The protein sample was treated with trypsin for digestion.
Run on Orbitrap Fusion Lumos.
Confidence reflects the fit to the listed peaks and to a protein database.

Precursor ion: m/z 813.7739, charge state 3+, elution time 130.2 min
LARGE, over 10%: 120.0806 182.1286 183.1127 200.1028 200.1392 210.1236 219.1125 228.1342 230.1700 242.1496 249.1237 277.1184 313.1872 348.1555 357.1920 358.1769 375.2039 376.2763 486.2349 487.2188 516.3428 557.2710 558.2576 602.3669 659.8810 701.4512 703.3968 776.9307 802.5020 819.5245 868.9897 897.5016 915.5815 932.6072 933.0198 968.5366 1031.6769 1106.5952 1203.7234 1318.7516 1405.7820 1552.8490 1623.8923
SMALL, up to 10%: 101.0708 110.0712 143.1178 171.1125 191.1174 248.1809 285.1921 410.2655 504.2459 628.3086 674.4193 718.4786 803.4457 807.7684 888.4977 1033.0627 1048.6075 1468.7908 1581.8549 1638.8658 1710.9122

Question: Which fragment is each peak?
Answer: 101.0708 (a1), 120.0806 (immonium F), 143.1178 (int(GL-CO)), 171.1125 (int(GL)), 191.1174 (int(AF-CO)), 200.1028 (int(AAG)), 200.1392 (a2), 210.1236 (b2-H2O), 219.1125 (int(AF)), 228.1342 (b2), 230.1700 (intact tag), 242.1496 (int(AGL)), 249.1237 (int(FE-CO)), 277.1184 (int(FE)), 313.1872 (int(AAGL)), 348.1555 (int(FEA)), 357.1920 (b3-H2O), 358.1769 (b3-NH3), 375.2039 (b3), 376.2763 (y1), 410.2655 (y5 2+), 486.2349 (b4-H2O), 487.2188 (b4-NH3), 504.2459 (b4), 516.3428 (y7 2+), 557.2710 (b5-H2O), 558.2576 (b5-NH3), 602.3669 (y9 2+), 628.3086 (b6-H2O), 659.8810 (y10 2+), 701.4512 (y4-NH3), 703.3968 (y11 2+), 718.4786 (y4), 776.9307 (y12 2+), 802.5020 (y5-NH3), 803.4457 (y13-H2O 2+), 807.7684 (precursor-H2O 3+), 819.5245 (y5), 868.9897 (y14 2+), 888.4977 (y15-H2O 2+), 897.5016 (y15 2+), 915.5815 (y6-NH3), 932.6072 (y6), 933.0198 (y16 2+), 968.5366 (y17 2+), 1031.6769 (y7), 1033.0627 (y18 2+), 1106.5952 (y19 2+), 1203.7234 (y9), 1318.7516 (y10), 1405.7820 (y11), 1552.8490 (y12), 1623.8923 (y13)

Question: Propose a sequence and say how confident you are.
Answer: QVFEAAGLAFSDGDVLTSVRK[TMT6plex], 0.99

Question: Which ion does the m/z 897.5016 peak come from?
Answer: The signal at m/z 897.5016 corresponds to y15 2+, namely the last 15 residues (GLAFSDGDVLTSVRK), charge 2+.

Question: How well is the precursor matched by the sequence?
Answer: We calculate m/z 813.7742, so the error is -0.4 ppm.